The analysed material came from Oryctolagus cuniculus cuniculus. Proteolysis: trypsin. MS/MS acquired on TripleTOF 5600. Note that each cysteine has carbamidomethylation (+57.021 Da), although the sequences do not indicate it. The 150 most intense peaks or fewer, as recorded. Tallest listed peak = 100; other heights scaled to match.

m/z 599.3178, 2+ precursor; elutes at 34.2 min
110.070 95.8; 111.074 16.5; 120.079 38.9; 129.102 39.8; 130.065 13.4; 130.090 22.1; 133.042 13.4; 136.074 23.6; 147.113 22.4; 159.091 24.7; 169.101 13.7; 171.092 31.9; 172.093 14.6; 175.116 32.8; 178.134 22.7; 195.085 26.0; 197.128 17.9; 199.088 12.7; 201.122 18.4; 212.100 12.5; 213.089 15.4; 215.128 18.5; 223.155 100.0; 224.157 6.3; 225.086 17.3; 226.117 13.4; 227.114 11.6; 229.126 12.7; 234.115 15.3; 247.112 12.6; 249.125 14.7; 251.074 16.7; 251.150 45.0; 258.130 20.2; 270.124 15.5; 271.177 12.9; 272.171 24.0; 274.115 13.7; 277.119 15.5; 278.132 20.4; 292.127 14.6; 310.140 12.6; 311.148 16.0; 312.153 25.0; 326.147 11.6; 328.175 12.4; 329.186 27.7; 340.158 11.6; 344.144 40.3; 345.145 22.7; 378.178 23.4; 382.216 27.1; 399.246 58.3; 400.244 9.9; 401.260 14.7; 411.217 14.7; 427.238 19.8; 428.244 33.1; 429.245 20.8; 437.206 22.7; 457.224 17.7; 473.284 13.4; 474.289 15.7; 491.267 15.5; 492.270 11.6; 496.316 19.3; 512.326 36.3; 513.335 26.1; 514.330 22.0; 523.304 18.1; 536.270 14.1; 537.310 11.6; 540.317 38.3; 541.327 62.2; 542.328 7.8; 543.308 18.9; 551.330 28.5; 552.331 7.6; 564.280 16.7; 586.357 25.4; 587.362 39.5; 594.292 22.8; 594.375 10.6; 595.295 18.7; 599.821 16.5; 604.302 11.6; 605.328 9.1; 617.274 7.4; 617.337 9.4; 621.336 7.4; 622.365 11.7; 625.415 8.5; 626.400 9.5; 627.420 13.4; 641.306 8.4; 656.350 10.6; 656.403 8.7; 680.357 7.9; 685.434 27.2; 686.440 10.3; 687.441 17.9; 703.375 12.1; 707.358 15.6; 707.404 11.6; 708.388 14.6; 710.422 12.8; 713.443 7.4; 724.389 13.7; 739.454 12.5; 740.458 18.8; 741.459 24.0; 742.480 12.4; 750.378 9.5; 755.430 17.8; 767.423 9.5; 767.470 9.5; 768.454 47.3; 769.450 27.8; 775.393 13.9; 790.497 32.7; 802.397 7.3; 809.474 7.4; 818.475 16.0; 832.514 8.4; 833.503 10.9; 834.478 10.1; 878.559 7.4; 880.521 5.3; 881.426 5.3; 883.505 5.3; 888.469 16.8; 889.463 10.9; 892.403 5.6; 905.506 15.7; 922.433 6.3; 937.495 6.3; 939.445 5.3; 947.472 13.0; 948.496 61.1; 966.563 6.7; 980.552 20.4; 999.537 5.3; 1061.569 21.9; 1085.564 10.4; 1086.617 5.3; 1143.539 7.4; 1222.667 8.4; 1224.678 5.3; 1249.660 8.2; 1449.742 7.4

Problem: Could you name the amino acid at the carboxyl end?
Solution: Lysine, written K.

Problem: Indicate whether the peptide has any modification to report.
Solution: No modification to report.

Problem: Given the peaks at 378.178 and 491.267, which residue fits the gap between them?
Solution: The gap equals 113.089 and corresponds to leucine or isoleucine (L/I), which has a residue mass of 113.084.

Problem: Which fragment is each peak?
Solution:
223.155,a2
110.070,imm(H)
251.150,b2
129.102,y1-H2O
378.178,y3
594.292,b5
147.113,y1
201.122,y2-NH3
111.074,imm(H)+i
707.358,b6
491.267,y4
133.042,imm(C(cam))
947.472,y8
224.157,a2+i

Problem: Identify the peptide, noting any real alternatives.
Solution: HILDDILCAK - 0.90

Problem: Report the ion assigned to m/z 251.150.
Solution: m/z 251.150 corresponds to b2, i.e. the first 2 residues (HI), charge 1+.